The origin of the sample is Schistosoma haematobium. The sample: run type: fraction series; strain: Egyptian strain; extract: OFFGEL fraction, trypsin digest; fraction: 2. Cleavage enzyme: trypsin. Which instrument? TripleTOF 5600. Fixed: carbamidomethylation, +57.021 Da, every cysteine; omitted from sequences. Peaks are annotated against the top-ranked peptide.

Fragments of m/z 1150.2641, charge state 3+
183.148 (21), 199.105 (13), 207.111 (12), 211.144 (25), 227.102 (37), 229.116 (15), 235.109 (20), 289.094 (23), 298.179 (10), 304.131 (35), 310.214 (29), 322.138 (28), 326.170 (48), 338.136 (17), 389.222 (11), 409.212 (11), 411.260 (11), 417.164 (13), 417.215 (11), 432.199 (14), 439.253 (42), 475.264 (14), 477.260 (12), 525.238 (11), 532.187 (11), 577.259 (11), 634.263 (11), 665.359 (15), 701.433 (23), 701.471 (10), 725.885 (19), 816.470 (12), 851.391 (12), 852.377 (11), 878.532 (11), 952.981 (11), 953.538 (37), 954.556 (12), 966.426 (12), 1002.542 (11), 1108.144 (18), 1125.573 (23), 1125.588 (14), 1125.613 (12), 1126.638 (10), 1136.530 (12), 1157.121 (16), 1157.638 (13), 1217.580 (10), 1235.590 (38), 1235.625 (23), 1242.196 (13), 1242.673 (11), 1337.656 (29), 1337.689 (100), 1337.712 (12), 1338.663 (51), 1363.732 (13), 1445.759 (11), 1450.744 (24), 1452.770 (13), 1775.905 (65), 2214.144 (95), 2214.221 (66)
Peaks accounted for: internal PI-CO (183.148), a2 (207.111), internal PI (211.144), internal EP (227.102), b2 (235.109), b3-H2O (304.131), internal LVP (310.214), b3 (322.138), internal VEP (326.170), internal CQQ (417.164), b4-H2O (417.215), internal ASIC (432.199), y4 (475.264), y8^2 (477.260), internal CQQN[+0.9840] (532.187), b5-H2O (577.259), internal PIVEPE (665.359), y6 (701.433), y13^2 (725.885), y7 (816.470), b7 (851.391), y17^2 (952.981), y8 (953.538), y8 13C (954.556), b8 (966.426), y18^2 (1002.542), y10 (1125.573), b10 (1136.530), y21^2 (1157.121), y21^2 13C (1157.638), b11-H2O (1217.580), b11 (1235.590), y23^2 (1242.196), y12 (1337.656), y25^2 (1363.732), b13 (1445.759), y13 (1450.744), y16 (1775.905), y20 (2214.144)
What it could be:
* YASICQQN[+0.9840]GLVPIVEPEVLPDGDHDLLTAQR (95%)
Chemical formula: C150H238N40O51S
Monoisotopic mass: 3447.6980 Da
Precursor mass error: +21.0 ppm
Protein's organism: Schistosoma haematobium
Residues the ladder does not order: Y1-A2, I4-Q6, G9-L10, P12-I13, P16-V18, P20-D21, G22-D23, T28-R31